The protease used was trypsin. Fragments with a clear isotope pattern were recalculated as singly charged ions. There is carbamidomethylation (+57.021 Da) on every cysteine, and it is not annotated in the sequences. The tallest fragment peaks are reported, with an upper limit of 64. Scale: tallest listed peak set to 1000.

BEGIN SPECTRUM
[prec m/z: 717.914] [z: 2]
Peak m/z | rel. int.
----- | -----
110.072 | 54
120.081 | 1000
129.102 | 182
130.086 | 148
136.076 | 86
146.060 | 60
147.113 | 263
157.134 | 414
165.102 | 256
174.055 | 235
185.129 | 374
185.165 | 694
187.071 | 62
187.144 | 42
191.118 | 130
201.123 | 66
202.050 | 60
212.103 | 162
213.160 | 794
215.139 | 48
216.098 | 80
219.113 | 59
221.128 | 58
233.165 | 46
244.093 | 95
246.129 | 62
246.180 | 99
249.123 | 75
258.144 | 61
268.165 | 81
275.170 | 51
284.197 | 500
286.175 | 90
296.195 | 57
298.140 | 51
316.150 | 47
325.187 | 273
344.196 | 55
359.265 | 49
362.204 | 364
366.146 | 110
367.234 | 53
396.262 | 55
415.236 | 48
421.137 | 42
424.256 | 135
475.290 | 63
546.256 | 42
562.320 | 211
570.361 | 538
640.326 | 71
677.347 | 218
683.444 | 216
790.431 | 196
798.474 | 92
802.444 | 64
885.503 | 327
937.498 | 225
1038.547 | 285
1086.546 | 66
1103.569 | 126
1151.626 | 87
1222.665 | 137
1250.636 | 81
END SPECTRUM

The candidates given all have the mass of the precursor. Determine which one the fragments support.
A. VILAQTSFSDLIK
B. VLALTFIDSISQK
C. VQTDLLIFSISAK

VLALTFIDSISQK, choice B. Ion matches (b and y): 4 for A, 13 for B and 1 for C.

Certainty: secure
Labelled peaks: y1 at 147.11 | y2 at 275.17 | y3 at 362.20 | y4 at 475.29 | y5 at 562.32 | y6 at 677.35 | y7 at 790.43 | y8 at 937.50 | y9 at 1038.55 | y10 at 1151.63 | y11 at 1222.67 | b2 at 213.16 | b3 at 284.20 | y1-H2O at 129.10 | y1-NH3 at 130.09 | y2-NH3 at 258.14 | y3-H2O at 344.20 | a2 at 185.17 | internal LA-CO at 157.13 | internal LA at 185.13 | internal LT-CO at 187.14 | internal SI at 201.12 | internal LT at 215.14 | internal SQ at 216.10 | internal TF-CO at 221.13 | internal TF at 249.12 | internal ALT-H2O at 268.17 | internal ALT at 286.18 | internal IDS-H2O at 298.14 | internal IDS at 316.15 | imm F at 120.08